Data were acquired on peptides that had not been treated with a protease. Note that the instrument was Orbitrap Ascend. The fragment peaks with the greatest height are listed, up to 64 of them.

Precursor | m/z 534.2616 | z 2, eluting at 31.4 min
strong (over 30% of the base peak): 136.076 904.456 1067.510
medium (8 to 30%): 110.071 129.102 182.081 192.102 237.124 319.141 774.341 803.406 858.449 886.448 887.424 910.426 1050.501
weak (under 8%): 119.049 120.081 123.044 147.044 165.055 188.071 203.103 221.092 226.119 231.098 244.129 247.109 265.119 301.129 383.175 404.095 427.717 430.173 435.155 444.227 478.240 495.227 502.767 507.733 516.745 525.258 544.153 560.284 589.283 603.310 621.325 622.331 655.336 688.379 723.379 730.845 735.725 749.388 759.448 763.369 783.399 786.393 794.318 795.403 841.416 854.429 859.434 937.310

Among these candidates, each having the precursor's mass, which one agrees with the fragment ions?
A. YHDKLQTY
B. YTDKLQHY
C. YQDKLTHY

It's B: YTDKLQHY. Matching b and y ions: 4 for A, 10 for B and 5 for C.

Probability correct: 99%
Peak labels:
  136.076 imm Y
  904.456 y7
  886.448 b7
  803.406 y6
  110.071 imm H
  887.424 y7-NH3
  319.141 y2
  237.124 a2
  182.081 y1
  858.449 a7
  525.258 precursor-H2O++
  749.388 b6
  688.379 y5
  265.119 b2
  244.129 internal DK
  560.284 y4
  430.173 y3-NH3
  621.325 b5
  301.129 y2-H2O
  603.310 b5-H2O
  247.109 b2-H2O